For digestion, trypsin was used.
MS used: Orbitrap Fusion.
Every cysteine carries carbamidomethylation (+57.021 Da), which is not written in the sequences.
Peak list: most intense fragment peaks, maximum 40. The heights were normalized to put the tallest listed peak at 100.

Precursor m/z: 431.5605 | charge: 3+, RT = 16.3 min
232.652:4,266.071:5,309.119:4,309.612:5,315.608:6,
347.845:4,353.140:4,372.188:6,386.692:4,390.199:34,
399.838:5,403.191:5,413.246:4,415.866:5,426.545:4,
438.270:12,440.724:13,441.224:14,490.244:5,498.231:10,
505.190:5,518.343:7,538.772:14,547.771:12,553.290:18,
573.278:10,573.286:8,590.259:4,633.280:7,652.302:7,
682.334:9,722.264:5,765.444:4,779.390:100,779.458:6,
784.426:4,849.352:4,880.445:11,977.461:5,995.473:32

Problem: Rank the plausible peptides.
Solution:
1. VVVDTPEDYKK [confident]

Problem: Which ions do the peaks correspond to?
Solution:
ion	m/z
y3 +YKK	438.270
y4 +D	553.290
y5 +E	682.334
y6 +P	779.390
y6++	390.199
y7 +T	880.445
y7++	440.724
y8 +D	995.473
y8++	498.231
y9++ +V	547.771
b4	413.246
y8-H2O	977.461
y9-H2O++	538.772
int PEDY	505.190
y7++ isotope	441.224